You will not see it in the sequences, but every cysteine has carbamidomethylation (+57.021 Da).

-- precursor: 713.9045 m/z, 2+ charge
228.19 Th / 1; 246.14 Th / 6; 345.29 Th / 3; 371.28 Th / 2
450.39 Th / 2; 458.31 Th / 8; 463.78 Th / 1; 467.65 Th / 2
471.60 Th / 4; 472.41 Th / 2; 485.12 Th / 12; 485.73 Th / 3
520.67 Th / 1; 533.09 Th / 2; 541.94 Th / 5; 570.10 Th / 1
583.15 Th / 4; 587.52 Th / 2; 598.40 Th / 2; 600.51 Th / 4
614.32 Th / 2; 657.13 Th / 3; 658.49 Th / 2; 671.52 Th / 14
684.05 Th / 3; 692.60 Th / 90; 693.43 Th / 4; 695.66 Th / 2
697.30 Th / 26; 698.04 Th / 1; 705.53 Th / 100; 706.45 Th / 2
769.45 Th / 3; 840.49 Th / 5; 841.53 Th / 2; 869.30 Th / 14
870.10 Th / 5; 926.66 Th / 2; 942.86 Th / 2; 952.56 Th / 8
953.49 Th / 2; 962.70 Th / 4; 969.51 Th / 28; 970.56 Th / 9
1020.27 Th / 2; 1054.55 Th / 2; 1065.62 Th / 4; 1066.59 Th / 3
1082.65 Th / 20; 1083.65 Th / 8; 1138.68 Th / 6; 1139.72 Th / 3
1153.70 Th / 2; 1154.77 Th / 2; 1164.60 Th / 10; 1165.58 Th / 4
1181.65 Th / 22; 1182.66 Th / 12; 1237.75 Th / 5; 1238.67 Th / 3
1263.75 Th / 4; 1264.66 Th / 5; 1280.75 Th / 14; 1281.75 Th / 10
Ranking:
1. (+43.01)-ALQERQAELVVK 0.85
PTMs: carbamylation on the N-terminus
Chemical formula: C61H107N19O20
Calculated monoisotopic mass: 1425.7940 Da
Precursor error: +0.3 ppm
Share of listed intensity explained: 36%
Bond coverage: 9 of 11
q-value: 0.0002
From protein: Trigger factor (tig, P80698)
Location: 144-155
Species: Bacillus subtilis
Measured neutral mass: 1425.794 Da
Ions assigned: y2 246.14, y3 345.29, y4 458.31, b4 485.12, y5 587.52, y10^2+ 600.51, y11^2+ 657.13, y6 658.49, b7 840.49, b7 isotope 841.53, b8-17 952.56, b8-17 isotope 953.49, b8 969.51, b8 isotope 970.56, b9-17 1065.62, b9-17 isotope 1066.59, b9 1082.65, b9 isotope 1083.65, b10-17 1164.60, b10-17 isotope 1165.58, b10 1181.65, b11-17 1263.75, b11 1280.75, b11 isotope 1281.75

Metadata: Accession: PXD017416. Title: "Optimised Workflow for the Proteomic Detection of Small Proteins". In terms of species, the sample is from Bacillus subtilis subsp. subtilis str. 168. Recorded for this sample: strain: 168 trp+; material: cells; extract: Lys-C digest; method: LTQ Orbitrap Elite, CID. Fragmented by CID. Expect fragment mass errors of up to 0.5 m/z.